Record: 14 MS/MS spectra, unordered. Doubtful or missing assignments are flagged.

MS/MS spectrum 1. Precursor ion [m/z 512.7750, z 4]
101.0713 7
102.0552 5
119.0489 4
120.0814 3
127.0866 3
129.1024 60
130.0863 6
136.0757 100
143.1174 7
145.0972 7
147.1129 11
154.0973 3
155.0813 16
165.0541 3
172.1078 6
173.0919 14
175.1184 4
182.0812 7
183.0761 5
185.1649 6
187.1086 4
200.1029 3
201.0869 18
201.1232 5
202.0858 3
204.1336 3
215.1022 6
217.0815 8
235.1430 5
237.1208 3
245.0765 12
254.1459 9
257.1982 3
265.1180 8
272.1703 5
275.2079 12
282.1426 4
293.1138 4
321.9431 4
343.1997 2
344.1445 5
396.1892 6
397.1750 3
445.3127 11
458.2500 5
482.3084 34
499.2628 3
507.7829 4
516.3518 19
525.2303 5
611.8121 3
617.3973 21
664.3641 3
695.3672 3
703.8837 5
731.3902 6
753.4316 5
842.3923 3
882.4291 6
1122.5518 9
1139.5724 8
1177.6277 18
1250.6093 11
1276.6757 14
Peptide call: QAVDEVLRNDQYTAGIKK
ID confidence: 0.90
Monoisotopic mass: 2047.0698 Da
From protein: Uncharacterized UDP-glucosyltransferase YdhE (ydhE, O05496)
Residues the ladder does not order: Q1-A2, V3-E5, L7-Y12, G15-I16
Fragment annotation:
147.1129  y1
275.2079  y2
445.3127  y4
516.3518  y5
617.3973  y6
703.8837  y12^2
753.4316  y13^2
200.1029  b2
129.1024  y1-H2O
130.0863  y1-NH3
257.1982  y2-H2O
1276.6757  y11-NH3
183.0761  b2-NH3
282.1426  b3-NH3
396.1892  b4-H2O
397.1750  b4-NH3
525.2303  b5-H2O
1122.5518  b10-H2O
1250.6093  b11-H2O
101.0713  a1
172.1078  a2
145.0972  int(TA-CO)
155.0813  int(TA-H2O)
173.0919  int(TA)
187.1086  int(VD-CO)
215.1022  int(VD)
217.0815  int(DE-CO)
245.0765  int(DE)
265.1180  int(YT)
343.1997  int(TAGI)
344.1445  int(VDE)
499.2628  int(LRND)
102.0552  Imm-E
136.0757  Imm-Y

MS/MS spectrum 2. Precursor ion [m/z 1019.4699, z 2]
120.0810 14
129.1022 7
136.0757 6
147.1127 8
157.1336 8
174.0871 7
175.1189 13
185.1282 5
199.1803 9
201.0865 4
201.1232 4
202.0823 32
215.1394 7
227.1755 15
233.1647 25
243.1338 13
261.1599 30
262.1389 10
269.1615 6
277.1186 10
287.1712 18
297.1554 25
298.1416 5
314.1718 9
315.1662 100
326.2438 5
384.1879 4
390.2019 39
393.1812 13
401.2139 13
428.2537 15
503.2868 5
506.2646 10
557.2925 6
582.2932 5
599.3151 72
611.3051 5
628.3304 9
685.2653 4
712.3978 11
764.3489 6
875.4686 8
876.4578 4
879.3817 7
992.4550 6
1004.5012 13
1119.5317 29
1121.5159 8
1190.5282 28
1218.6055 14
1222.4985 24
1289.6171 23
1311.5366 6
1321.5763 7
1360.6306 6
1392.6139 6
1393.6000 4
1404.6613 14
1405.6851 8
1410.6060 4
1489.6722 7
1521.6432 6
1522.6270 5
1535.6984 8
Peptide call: NSLIEAVC[+71.0371]ELDEELM[+15.9949]DK
ID confidence: 0.90
From protein: Elongation factor G (fusA, P80868)
Fragment annotation:
147.1127  y1
262.1389  y2
1311.5366  y10
1410.6060  y11
202.0823  b2
315.1662  b3
428.2537  b4
557.2925  b5
628.3304  b6
129.1022  y1-H2O
1392.6139  y11-H2O
297.1554  b3-H2O
298.1416  b3-NH3
611.3051  b6-NH3
174.0871  a2
287.1712  a3
314.1718  int(IEA)

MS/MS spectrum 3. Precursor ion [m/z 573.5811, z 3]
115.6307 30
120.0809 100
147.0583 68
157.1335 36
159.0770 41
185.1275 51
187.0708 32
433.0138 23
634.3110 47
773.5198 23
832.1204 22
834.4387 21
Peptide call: TGSTDSAGSC[+71.0371]FTGTAER
ID confidence: 0.60
Fragment annotation:
634.3110  y6
159.0770  b2
120.0809  Imm-F

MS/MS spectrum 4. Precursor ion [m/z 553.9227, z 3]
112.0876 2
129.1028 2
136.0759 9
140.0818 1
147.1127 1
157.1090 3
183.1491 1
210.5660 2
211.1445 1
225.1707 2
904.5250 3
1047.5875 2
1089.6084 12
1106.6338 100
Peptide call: ISSSESGYDNC[+71.0371]ISVK
ID confidence: 0.60
Fragment annotation:
147.1127  y1
129.1028  y1-H2O
136.0759  Imm-Y

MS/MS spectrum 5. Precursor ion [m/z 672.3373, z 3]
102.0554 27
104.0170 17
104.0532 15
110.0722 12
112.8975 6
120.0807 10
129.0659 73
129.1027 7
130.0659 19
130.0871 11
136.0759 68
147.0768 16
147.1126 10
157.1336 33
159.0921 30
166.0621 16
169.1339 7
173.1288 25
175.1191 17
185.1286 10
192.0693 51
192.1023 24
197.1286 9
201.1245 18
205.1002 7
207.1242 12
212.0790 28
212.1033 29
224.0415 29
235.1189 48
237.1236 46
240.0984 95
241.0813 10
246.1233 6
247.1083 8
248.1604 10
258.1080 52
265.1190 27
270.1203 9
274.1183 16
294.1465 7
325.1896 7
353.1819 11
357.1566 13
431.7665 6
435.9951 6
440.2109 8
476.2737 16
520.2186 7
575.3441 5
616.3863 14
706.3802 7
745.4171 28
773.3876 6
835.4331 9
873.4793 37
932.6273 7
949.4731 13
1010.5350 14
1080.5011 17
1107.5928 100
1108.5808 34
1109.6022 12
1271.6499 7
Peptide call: EQLSWTYPHQEVTQIR
ID confidence: 0.90
Monoisotopic mass: 2013.9908 Da
From protein: ATP-dependent helicase/nuclease subunit A (addA, P23478)
Residues the ladder does not order: E1-Q2, L3-Y7, V12-I15
Fragment annotation:
175.1191  y1
616.3863  y5
745.4171  y6
873.4793  y7
1010.5350  y8
1107.5928  y9
258.1080  b2
240.0984  b2-H2O
241.0813  b2-NH3
353.1819  b3-H2O
440.2109  b4-H2O
102.0554  a1
110.0722  Imm-H
136.0759  Imm-Y
159.0921  Imm-W

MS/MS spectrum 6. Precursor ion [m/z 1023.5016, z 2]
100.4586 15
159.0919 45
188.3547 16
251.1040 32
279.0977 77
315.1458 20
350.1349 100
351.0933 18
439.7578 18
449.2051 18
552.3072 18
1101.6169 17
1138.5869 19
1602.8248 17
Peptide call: DYAVWQQQFIQSELYK
ID confidence: 0.90
Monoisotopic mass: 2044.9894 Da
From protein: Surfactin synthase subunit 1 (srfAA, P27206)
Residues the ladder does not order: D1-Y2, W5-S12, E13-K16
Fragment annotation:
552.3072  y4
279.0977  b2
350.1349  b3
449.2051  b4
1138.5869  y9-NH3
251.1040  a2
315.1458  int(WQ)
159.0919  Imm-W

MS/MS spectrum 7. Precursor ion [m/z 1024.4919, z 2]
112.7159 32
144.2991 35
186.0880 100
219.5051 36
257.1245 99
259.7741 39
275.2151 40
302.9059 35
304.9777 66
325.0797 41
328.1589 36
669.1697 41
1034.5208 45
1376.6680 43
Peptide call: NAAADQTGWVQMTDEAIVK
ID confidence: 0.90
Monoisotopic mass: 2046.9681 Da
From protein: Uncharacterized ABC transporter substrate-binding lipoprotein YvrC (yvrC, O34805)
Residues the ladder does not order: N1-A2, D5-T7, G8-V10, Q11-K19
Fragment annotation:
1034.5208  y9
1376.6680  y12
186.0880  b2
257.1245  b3
328.1589  b4

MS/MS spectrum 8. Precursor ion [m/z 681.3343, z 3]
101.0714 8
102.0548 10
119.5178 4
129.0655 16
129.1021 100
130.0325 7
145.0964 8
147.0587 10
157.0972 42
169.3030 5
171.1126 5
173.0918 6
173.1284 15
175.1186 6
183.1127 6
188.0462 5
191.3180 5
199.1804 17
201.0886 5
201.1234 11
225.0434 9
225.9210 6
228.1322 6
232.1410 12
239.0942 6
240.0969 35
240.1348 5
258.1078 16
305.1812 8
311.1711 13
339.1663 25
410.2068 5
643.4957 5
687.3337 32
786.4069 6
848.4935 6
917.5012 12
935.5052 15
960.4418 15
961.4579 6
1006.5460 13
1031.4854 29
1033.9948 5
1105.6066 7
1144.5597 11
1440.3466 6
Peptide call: GVADNQAEIIAC[+71.0371]VGNFHGR
ID confidence: 0.90
From protein: Ornithine aminotransferase (rocD, P38021)
Fragment annotation:
175.1186  y1
232.1410  y2
687.3337  y6
786.4069  y7
960.4418  y8
1031.4854  y9
1144.5597  y10
157.0972  b2
228.1322  b3
129.1021  a2
171.1126  int(VA)
173.0918  int(AE-CO)
201.0886  int(AE)
101.0714  Imm-Q
102.0548  Imm-E

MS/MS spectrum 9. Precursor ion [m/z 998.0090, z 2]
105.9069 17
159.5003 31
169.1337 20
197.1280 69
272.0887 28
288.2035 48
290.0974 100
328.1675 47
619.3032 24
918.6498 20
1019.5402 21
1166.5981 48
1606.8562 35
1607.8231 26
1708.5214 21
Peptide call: SSDVPVMIFSSLITDDLR
ID confidence: 0.90
Monoisotopic mass: 1994.0030 Da
From protein: Chemotaxis protein CheV (cheV, P37599)
Residues the ladder does not order: S1-D3, P5-I8, S10-I13, T14-D16, L17-R18
Fragment annotation:
288.2035  y2
619.3032  y5
1019.5402  y9
1166.5981  y10
1606.8562  y14
290.0974  b3
272.0887  b3-H2O
169.1337  int(VP-CO)
197.1280  int(VP)
328.1675  int(PVM)

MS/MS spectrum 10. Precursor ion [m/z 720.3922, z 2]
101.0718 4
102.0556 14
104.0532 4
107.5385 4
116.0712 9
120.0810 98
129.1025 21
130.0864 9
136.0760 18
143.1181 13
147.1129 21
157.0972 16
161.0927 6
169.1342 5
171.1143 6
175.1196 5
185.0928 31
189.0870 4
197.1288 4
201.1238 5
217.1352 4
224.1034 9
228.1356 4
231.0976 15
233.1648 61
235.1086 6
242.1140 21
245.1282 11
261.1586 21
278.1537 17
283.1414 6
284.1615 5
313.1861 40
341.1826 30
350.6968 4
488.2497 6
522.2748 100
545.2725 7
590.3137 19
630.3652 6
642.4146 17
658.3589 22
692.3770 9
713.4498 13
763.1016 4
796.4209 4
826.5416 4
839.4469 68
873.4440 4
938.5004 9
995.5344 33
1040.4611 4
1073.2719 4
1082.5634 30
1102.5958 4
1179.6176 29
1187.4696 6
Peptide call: LFPSGVFGIPFMK
ID confidence: 0.99
Monoisotopic mass: 1438.7683 Da
From protein: 2-dehydro-3-deoxy-phosphogluconate aldolase (kdgA, P50846)
Residues the ladder does not order: L1-F2, G8-I9, P10-F11
Fragment annotation:
147.1129  y1
278.1537  y2
522.2748  y4
692.3770  y6
839.4469  y7
938.5004  y8
995.5344  y9
1082.5634  y10
1179.6176  y11
590.3137  y11^2
261.1586  b2
129.1025  y1-H2O
130.0864  y1-NH3
233.1648  a2
157.0972  int(GV)
185.0928  int(PS)
224.1034  int(PSG-H2O)
242.1140  int(PSG)
245.1282  int(FP)
341.1826  int(PSGV)
488.2497  int(PSGVF)
545.2725  int(PSGVFG)
104.0532  Imm-M
120.0810  Imm-F

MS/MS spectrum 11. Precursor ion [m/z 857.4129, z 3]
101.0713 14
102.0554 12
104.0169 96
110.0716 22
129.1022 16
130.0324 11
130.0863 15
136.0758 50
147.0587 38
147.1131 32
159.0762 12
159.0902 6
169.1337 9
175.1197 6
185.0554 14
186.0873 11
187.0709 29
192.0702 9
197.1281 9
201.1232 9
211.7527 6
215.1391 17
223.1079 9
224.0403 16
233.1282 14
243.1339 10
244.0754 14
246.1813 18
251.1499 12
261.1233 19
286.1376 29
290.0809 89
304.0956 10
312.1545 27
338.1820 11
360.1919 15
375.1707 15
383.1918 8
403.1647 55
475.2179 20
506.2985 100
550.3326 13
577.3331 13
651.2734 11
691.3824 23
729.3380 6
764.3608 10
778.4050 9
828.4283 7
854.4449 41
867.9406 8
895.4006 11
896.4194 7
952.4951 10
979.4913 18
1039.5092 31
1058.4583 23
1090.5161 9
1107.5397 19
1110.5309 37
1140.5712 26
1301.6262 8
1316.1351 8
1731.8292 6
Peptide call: C[+71.0371]DIVSLHLYDAETGQYNAPYVK
ID confidence: 0.90
From protein: Uncharacterized protein YvgK (yvgK, O32207)
Fragment annotation:
147.1131  y1
246.1813  y2
506.2985  y4
577.3331  y5
691.3824  y6
854.4449  y7
1039.5092  y9
1140.5712  y10
1731.8292  y15
290.0809  b2
403.1647  b3
952.4951  b8
1301.6262  b11
129.1022  y1-H2O
130.0863  y1-NH3
147.0587  a1
375.1707  a3
159.0762  int(TG)
186.0873  int(GQ)
187.0709  int(DA)
201.1232  int(SL)
233.1282  int(PY-CO)
251.1499  int(LH)
261.1233  int(PY)
338.1820  int(SLH)
360.1919  int(PYV)
101.0713  Imm-Q
102.0554  Imm-E
110.0716  Imm-H
136.0758  Imm-Y

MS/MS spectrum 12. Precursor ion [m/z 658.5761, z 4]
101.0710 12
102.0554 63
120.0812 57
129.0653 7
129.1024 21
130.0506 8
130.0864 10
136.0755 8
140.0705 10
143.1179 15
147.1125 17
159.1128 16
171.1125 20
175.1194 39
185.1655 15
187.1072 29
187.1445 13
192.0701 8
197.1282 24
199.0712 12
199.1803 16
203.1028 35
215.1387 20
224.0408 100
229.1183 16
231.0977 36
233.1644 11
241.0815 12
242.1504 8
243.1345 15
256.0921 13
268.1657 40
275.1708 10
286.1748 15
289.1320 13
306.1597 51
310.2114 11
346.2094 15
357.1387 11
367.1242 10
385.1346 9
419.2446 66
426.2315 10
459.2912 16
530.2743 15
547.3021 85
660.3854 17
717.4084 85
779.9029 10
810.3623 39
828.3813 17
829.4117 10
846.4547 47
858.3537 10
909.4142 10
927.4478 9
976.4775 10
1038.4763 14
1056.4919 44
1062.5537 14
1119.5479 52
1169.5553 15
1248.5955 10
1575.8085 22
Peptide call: TPINEDGTVEIITEGSEEGLQIMR
ID confidence: 0.98
Monoisotopic mass: 2630.2745 Da
From protein: Threonine--tRNA ligase 1 (thrS, P18255)
Residues the ladder does not order: T1-N4, E5-T8, I12-T13, G15-E17
Fragment annotation:
175.1194  y1
306.1597  y2
419.2446  y3
547.3021  y4
660.3854  y5
717.4084  y6
846.4547  y7
1119.5479  y10
1248.5955  y11
1575.8085  y14
426.2315  b4
828.3813  b8
927.4478  b9
1056.4919  b10
1169.5553  b11
289.1320  y2-NH3
530.2743  y4-NH3
829.4117  y7-NH3
779.9029  y14-NH3^2
810.3623  b8-H2O
1038.4763  b10-H2O
171.1125  a2
187.1445  int(IT-CO)
197.1282  int(IT-H2O)
203.1028  int(TE-CO)
215.1387  int(IT)
229.1183  int(VE)
231.0977  int(TE)
242.1504  int(LQ)
243.1345  int(EI)
101.0710  Imm-Q
102.0554  Imm-E

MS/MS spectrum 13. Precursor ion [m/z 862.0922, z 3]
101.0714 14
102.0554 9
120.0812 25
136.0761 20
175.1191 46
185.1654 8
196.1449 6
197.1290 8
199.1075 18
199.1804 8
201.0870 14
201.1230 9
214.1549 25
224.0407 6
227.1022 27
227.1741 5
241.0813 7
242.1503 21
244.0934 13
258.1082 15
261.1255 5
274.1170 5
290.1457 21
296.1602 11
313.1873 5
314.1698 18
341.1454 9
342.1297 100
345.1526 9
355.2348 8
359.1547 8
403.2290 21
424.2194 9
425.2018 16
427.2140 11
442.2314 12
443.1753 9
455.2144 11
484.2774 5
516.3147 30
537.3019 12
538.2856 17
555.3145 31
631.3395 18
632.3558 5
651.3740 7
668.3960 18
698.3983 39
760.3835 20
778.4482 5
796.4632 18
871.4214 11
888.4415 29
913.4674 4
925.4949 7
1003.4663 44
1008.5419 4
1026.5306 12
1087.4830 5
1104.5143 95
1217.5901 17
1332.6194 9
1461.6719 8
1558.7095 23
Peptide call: QIAELLQETPEDITDQEDLLDR
ID confidence: 0.99
Monoisotopic mass: 2583.2552 Da
From protein: Isochorismatase (dhbB, P45743)
Residues the ladder does not order: Q1-I2
Fragment annotation:
175.1191  y1
290.1457  y2
403.2290  y3
516.3147  y4
631.3395  y5
760.3835  y6
888.4415  y7
1003.4663  y8
1104.5143  y9
1217.5901  y10
1332.6194  y11
1461.6719  y12
1558.7095  y13
242.1503  b2
313.1873  b3
442.2314  b4
555.3145  b5
668.3960  b6
796.4632  b7
925.4949  b8
871.4214  y7-NH3
1087.4830  y9-NH3
296.1602  b3-NH3
424.2194  b4-H2O
425.2018  b4-NH3
537.3019  b5-H2O
538.2856  b5-NH3
651.3740  b6-NH3
778.4482  b7-H2O
1008.5419  b9-H2O
101.0714  a1
214.1549  a2
199.1075  int(TP)
199.1804  int(LL-CO)
201.0870  int(AE)
227.1022  int(PE)
227.1741  int(LL)
244.0934  int(DQ)
258.1082  int(QE)
314.1698  int(IAE)
341.1454  int(QET-H2O)
342.1297  int(PED)
355.2348  int(LLQ)
359.1547  int(QET)
443.1753  int(TPED)
455.2144  int(PEDI)
484.2774  int(ELLQ)
102.0554  Imm-E

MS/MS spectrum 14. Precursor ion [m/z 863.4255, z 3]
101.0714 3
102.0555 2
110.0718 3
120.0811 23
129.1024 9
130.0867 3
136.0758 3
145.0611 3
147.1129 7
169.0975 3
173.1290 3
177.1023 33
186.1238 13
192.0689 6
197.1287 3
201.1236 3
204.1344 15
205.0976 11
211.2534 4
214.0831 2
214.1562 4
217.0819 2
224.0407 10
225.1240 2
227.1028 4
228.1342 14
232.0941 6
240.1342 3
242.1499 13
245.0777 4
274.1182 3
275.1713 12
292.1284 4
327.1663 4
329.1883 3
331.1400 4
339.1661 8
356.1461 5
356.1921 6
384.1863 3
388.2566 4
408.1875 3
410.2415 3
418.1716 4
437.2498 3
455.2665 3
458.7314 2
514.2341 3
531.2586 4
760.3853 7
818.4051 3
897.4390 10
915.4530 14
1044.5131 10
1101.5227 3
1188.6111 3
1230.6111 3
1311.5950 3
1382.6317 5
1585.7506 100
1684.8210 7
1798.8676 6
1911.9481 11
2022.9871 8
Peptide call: GFSGSLQLNVPEESVFHNEELAGK
ID confidence: 0.99
Monoisotopic mass: 2587.2554 Da
From protein: Probable oxidoreductase YyaE (yyaE, P37519)
Residues the ladder does not order: G1-F2, G4-Q7, P11-E13, S14-V15, N18-E20
Fragment annotation:
147.1129  y1
204.1344  y2
275.1713  y3
388.2566  y4
760.3853  y7
897.4390  y8
1044.5131  y9
1230.6111  y11
1585.7506  y14
1684.8210  y15
1798.8676  y16
1911.9481  y17
205.0976  b2
292.1284  b3
129.1024  y1-H2O
130.0867  y1-NH3
186.1238  y2-H2O
2022.9871  y18-NH3
274.1182  b3-H2O
331.1400  b4-H2O
418.1716  b5-H2O
531.2586  b6-H2O
177.1023  a2
145.0611  int(SG)
173.1290  int(SL-CO)
197.1287  int(VP)
201.1236  int(SL)
214.0831  int(SGS-H2O)
214.1562  int(LQ-CO)
217.0819  int(ES)
227.1028  int(PE)
228.1342  int(LN)
232.0941  int(SGS)
242.1499  int(LQ)
356.1461  int(PEE)
356.1921  int(QLN)
101.0714  Imm-Q
102.0555  Imm-E
110.0718  Imm-H
120.0811  Imm-F

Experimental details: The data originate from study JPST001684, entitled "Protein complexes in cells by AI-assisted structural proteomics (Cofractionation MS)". Organism of origin: Bacillus subtilis subsp. subtilis str. 168. Proteolysis: trypsin. The mass spectrometer used for acquisition was Q Exactive.